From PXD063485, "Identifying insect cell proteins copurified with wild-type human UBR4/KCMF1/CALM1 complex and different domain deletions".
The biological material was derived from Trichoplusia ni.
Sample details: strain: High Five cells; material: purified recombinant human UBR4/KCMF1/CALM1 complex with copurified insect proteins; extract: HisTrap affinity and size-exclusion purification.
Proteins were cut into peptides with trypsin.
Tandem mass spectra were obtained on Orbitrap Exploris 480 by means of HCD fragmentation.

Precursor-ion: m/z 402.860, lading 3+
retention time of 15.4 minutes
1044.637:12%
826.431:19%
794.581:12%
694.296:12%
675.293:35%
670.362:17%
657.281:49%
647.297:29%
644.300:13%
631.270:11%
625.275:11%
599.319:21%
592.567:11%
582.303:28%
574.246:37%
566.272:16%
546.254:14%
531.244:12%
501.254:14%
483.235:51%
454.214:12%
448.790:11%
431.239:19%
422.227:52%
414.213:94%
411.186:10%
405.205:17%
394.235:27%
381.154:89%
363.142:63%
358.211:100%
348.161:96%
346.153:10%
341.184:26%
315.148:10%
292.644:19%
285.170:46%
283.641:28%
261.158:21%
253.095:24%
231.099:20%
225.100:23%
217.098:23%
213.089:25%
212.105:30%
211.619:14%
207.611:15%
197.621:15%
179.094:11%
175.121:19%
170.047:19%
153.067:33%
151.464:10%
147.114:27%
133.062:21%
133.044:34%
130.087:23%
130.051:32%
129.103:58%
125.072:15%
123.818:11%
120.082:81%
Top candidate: HDQPFSHPNK (99%)
Elemental formula: C53H75N17O16
Calculated mass: 1205.5578 Da
Backbone bonds with an ion: 6 of 9
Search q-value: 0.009
Protein: Uncharacterized protein LOC113495989 isoform X1 (LOC113495989, A0A7E5VRB3)
Taxon: Trichoplusia ni
Precursor neutral mass: 1205.558 Da
Ion assignments: 147.114 is y1, 261.158 is y2, 358.211 is y3, 582.303 is y5, 826.431 is y7, 253.095 is b2, 381.154 is b3, 625.275 is b5, 129.103 is y1-H2O, 130.087 is y1-NH3, 341.184 is y3-NH3, 405.205 is y7-NH3++, 363.142 is b3-H2O, 694.296 is b6-H2O, 225.100 is a2, 566.272 is int(PFSHP), 120.082 is F immonium